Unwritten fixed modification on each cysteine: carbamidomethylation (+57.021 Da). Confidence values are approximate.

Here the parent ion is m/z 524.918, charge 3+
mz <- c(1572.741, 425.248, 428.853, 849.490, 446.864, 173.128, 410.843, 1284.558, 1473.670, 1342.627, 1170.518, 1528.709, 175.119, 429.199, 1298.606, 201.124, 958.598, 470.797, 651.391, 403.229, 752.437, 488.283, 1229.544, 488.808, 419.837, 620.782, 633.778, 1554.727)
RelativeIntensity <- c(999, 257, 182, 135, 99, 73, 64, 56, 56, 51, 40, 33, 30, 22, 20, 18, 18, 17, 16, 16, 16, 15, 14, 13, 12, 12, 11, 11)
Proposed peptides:
#1 VMLLFTNPTDVER and a calcium ion in place of two protons (+37.947 Da), position not fixed by the fragments (0.40)
Measured neutral mass: 1571.732 Da
Assignments:
* 175.119 = y1
* 403.229 = y3
* 1229.544 = y10
* 1342.627 = y11
* 1473.670 = y12
* 1170.518 = b10
* 1572.741 = p

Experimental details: Proteins were cut into peptides with trypsin. Data were collected on Orbitrap Fusion Lumos. These are deconvoluted peaks, so an ion of higher charge, the precursor included, can appear at its 1+ m/z.